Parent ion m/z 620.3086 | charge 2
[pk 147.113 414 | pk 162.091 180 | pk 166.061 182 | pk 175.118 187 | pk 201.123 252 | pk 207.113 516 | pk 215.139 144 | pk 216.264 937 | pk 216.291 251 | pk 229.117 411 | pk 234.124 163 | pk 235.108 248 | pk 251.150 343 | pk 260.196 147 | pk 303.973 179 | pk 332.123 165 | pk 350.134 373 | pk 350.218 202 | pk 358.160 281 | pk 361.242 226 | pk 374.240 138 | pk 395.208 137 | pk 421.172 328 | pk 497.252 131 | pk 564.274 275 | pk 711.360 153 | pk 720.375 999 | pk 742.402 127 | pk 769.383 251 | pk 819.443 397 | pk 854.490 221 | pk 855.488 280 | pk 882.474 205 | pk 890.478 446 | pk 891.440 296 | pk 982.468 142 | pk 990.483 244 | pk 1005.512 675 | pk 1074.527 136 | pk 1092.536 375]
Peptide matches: {"FSDAVTEETLK": 0.99}
Calculated monoisotopic mass: 1238.6030 Da
Precursor mass error: -0.3 ppm
Backbone bonds with an ion: 8 of 10
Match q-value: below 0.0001
From protein: Prolyl 3-hydroxylase OGFOD1 (OGFOD1, Q3MI03)
Residues: 26-36
Species: Bos taurus
Precursor neutral mass: 1238.603 Da
Matched peaks:
- y1, 147.113
- y2, 260.196
- y3, 361.242
- y6, 720.375
- y7, 819.443
- y8, 890.478
- y9, 1005.512
- y10, 1092.536
- b2, 235.108
- b3, 350.134
- b4, 421.172
- y10-H2O, 1074.527
- b3-H2O, 332.123
- a2, 207.113
- VT internal, 201.123
- TL internal, 215.139

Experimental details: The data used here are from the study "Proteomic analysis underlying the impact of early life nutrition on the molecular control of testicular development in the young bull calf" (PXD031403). The sample analysed here came from Bos taurus. Sample details: material: testes parenchyma. Proteins were cut into peptides with trypsin. The fragmentation method was HCD, and the measurements were made on Q Exactive.